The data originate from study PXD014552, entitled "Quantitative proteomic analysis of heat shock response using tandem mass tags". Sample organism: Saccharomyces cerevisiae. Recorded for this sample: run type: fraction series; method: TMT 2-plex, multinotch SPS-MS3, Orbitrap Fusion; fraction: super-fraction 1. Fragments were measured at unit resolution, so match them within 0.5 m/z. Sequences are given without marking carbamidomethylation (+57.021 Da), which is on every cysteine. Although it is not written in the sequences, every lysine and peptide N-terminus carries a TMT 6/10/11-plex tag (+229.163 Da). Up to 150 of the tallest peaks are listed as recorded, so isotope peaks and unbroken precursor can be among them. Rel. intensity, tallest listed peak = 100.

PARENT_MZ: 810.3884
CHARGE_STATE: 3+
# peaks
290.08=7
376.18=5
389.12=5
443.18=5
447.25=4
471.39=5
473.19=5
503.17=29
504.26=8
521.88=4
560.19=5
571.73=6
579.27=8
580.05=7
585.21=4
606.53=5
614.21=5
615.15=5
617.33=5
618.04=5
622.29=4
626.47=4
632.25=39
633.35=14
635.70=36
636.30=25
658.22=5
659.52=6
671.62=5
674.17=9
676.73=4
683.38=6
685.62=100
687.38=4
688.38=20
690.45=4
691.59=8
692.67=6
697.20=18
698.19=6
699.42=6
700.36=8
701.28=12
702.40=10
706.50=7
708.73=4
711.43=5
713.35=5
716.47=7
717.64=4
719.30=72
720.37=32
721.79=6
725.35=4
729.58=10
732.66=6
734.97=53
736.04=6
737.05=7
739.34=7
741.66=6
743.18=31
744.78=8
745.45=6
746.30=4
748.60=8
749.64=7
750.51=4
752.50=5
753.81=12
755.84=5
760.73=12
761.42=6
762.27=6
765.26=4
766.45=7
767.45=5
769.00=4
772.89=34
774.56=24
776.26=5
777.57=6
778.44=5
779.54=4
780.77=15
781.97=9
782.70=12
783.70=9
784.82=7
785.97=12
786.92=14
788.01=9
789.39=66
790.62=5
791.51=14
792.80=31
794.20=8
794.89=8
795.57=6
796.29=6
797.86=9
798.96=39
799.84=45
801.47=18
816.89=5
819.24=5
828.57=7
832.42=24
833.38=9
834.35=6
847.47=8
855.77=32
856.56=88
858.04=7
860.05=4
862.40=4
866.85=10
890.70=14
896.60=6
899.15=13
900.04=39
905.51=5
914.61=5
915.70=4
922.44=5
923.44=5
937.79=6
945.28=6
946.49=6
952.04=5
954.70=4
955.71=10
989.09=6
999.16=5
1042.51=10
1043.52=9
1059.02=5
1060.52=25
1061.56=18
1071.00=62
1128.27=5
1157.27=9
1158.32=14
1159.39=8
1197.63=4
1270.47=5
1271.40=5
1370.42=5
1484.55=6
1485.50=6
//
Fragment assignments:
ion	m/z
y2	290.08
y3	389.12
y4	503.17
y4 M+1	504.26
y5 or b3	632.25
b9++	685.62
y6-H2O	701.28
y6	719.30
y6 M+1	720.37
b10++	743.18
b11++	799.84
y7	832.42
y7 M+1	833.38
b12++	855.77
b6 or y9-H2O	1042.51
y9	1060.52
y9 M+1	1061.56
b16++	1071.00
b8	1270.47
b8 M+1	1271.40
b10	1484.55
b10 M+1	1485.50
Proposed peptide: SWECSYDLVDLLSENVDR, 0.99
Mass error: +0.6 ppm | Share of listed intensity explained: 32% | Cleavages seen: 8 of 17 | Protein: Histidine protein methyltransferase 1 (HPM1, P40481) | Residues: 134-151 | Organism: Saccharomyces cerevisiae | Residues whose order the peaks leave open: S1-L8, S13-E14, D17-R18